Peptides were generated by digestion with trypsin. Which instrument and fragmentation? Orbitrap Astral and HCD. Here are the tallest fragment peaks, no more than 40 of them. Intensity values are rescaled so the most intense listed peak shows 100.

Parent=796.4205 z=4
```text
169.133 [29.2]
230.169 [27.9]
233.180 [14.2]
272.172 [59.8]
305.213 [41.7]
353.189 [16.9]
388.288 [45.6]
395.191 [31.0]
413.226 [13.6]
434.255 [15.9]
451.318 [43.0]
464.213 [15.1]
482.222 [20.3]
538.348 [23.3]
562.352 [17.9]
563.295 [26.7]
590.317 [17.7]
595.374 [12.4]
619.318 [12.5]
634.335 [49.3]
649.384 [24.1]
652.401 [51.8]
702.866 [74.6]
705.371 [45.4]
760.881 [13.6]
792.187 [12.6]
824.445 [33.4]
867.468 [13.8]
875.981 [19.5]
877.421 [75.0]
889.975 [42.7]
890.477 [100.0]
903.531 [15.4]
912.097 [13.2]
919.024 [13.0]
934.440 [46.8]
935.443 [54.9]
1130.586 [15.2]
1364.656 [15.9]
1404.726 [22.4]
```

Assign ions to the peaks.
{"tag ion": 305.21, "int PPAE": 395.19, "b1": 434.26, "y1": 451.32, "int PPAES": 482.22, "y2": 538.35, "int EK(tmtpro)": 562.35, "b2": 563.30, "y3": 595.37, "b3": 634.34, "int SEK(tmtpro)": 649.38, "y4": 652.40, "y12++": 702.87, "b4": 705.37, "y6": 824.45, "b6": 877.42, "b12++": 889.98, "y13++": 919.02, "b7": 934.44, "b7 isotope": 935.44, "y12": 1404.73}

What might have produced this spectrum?
(tmtpro)-EEAAGDGPVSEK(tmtpro)PPAESVGN(deam)GGSK(tmtpro)
Match confidence: 0.98

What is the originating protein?
OTU domain-containing protein 7B (OTUD7B, Q6GQQ9), residues 564 to 587.

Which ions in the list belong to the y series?
y1, y2, y3, y4, y6, y12 and y13.